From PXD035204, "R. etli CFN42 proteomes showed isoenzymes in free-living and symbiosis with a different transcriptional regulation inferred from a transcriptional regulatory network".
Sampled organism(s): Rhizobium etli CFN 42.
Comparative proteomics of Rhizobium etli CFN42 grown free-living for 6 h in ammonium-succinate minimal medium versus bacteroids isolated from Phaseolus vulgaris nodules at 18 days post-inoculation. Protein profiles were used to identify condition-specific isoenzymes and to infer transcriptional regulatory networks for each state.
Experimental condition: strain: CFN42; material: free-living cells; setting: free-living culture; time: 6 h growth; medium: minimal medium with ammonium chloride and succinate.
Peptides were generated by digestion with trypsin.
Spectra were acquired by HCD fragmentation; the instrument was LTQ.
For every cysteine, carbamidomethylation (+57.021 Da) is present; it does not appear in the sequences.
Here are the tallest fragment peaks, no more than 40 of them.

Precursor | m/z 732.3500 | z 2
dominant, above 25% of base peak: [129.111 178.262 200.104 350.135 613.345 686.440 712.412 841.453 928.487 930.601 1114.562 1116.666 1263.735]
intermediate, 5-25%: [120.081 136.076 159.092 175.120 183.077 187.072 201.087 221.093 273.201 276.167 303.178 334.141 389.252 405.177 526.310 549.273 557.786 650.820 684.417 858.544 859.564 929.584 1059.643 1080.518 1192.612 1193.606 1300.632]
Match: YGEWSEVSHLTR (confidence 0.99)
Calculated monoisotopic mass: 1462.6841 Da | Precursor error: +0.9 ppm | Matched intensity: 48% | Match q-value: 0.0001 | From protein: Glycosyl/methyltransferase hybrid protein (RHE_CH00755, Q2KC67) | Location: 113-124 | Organism: Rhizobium etli | Residues whose order the peaks leave open: none
Fragment matches: Y immonium = 136.076 | W immonium = 159.092 | y1 = 175.120 | internal GE = 187.072 | b2 = 221.093 | y2 = 276.167 | b3 = 350.135 | y3 = 389.252 | y4 = 526.310 | y9-NH3^2+ = 549.273 | y9^2+ = 557.786 | y5 = 613.345 | y11^2+ = 650.820 | y6 = 712.412 | y7 = 841.453 | y8 = 928.487 | y9 = 1114.562 | y11 = 1300.632